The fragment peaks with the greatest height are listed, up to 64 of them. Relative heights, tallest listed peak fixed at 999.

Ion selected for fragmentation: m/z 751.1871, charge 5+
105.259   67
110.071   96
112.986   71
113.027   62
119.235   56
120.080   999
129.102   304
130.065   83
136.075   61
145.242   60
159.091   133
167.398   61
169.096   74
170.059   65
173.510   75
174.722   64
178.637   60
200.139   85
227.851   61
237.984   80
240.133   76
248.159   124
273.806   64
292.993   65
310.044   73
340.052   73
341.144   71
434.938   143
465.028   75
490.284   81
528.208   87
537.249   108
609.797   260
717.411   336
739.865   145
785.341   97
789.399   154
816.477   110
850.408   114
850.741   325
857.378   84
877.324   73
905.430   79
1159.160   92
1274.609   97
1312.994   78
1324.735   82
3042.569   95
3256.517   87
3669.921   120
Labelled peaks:
mz,ion
248.159,y2
490.284,y4
717.411,y6
816.477,y7
739.865,b13^2
789.399,b14^2
1274.609,b21^2
129.102,y1-H2O
609.797,b11-H2O^2
341.144,int PDQ
528.208,int PWED
110.071,H immonium
120.080,F immonium
159.091,W immonium
Match: KLEGHPDQVMTLEVWEKPWEDFLQVNILETK (confidence 90%)
Monoisotopic mass: 3750.8967 Da | Error: +0.6 ppm | Matched intensity: 49% | Bond coverage: 7 of 30

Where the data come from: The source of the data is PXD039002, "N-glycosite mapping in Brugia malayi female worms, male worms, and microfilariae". Taxon: Brugia malayi. Conditions of this sample: material: whole worms; time: adult female; treatment: PNGase F deglycosylation in 18O water; extract: total tryptic peptides (no enrichment). Protein digestion was performed with trypsin. Mass spectrometer Q Exactive, fragmentation HCD.